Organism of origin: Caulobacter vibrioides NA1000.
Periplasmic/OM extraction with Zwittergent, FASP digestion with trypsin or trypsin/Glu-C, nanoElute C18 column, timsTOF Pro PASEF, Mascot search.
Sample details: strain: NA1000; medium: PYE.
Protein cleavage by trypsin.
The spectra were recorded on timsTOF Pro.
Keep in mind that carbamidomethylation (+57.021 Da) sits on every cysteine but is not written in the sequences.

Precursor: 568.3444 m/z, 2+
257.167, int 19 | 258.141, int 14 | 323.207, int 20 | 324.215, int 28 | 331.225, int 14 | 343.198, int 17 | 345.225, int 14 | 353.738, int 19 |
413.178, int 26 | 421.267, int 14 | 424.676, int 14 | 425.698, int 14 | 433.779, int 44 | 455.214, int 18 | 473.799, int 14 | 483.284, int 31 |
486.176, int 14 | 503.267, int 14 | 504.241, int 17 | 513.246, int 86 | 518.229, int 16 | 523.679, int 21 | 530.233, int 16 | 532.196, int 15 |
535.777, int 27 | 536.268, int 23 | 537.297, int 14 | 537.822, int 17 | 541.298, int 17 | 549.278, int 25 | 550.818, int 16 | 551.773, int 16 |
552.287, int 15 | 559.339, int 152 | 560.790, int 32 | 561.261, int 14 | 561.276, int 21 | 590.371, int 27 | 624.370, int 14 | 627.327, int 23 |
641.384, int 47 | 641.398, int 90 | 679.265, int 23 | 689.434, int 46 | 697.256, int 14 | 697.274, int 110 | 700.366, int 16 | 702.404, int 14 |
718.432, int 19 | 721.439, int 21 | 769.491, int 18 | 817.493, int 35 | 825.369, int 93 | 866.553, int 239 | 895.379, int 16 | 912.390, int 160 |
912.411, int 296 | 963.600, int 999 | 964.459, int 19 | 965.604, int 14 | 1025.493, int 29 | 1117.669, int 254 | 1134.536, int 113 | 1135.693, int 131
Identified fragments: [(641.398, "y6"), (769.491, "y7"), (866.553, "y8"), (433.779, "y8 2+"), (963.600, "y9"), (258.141, "y2-NH3"), (624.370, "y6-NH3"), (473.799, "y9-NH3 2+"), (559.339, "prec-H2O 2+"), (1135.693, "prec"), (323.207, "int. PPK"), (590.371, "int. PPKPVA")]
Assignment: ATPPKPVAVQK
Confidence: 55%
Could also be: none found
Observed mass: 1134.674 Da